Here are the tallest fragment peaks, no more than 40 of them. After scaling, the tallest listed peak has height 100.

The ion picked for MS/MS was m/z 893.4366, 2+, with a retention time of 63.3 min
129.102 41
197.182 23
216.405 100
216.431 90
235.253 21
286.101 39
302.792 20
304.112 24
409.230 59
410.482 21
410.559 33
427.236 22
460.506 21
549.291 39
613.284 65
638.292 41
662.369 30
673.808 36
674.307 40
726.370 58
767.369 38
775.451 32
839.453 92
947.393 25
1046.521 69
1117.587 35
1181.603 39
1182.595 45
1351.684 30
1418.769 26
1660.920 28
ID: SSEMGIENVILGM[Oxidation]PHR
How sure: strong
Alternatives: none
Mods: oxidation on M13; Elemental formula: C74H124N22O25S2; Share of listed intensity explained: 34%; Bond coverage: 6 of 15; Protein match: 2-oxoglutarate dehydrogenase-like, mitochondrial (Ogdhl, E9Q7L0); Observed mass: 1784.859 Da; Stretches of unproven order: S1-E3, M4-I6, E7-V9, G12-M13, P14-R16
Peaks accounted for: 839.453 is y7; 613.284 is y5; 409.230 is y3; 726.370 is y6; 286.101 is b3-H2O; 1181.603 is y10; 775.451 is y7-CH4SO; 662.369 is y6-CH4SO; 304.112 is b3

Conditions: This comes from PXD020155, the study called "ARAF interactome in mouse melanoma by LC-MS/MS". The specimen is from Mus musculus. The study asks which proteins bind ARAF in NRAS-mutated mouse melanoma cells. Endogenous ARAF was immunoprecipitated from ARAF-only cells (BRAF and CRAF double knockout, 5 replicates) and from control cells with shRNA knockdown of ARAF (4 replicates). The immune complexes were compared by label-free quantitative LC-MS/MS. Sample conditions: strain: NRAS-mutated mouse melanoma cells; material: cultured melanoma cells; medium: HAM F-12 with 10% fetal bovine serum; extract: anti-ARAF immunoprecipitation, on-bead tryptic digest. For digestion, trypsin was used. Measured on Q Exactive HF-X (HCD).